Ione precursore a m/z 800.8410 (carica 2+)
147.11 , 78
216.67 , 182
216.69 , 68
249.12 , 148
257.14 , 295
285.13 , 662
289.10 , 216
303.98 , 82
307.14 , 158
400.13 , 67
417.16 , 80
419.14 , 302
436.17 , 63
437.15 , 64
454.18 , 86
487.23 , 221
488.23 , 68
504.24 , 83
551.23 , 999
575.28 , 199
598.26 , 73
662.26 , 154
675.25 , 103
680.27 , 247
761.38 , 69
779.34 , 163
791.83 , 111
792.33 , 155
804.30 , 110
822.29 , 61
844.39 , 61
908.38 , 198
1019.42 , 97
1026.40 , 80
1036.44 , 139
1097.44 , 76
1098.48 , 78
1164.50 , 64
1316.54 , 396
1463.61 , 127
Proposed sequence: no reliable match
Measured neutral mass: 1599.667 Da

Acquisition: The material is from Bos taurus. Sample details: material: testes parenchyma. Cleavage enzyme: trypsin. Run on Q Exactive, fragmented with HCD.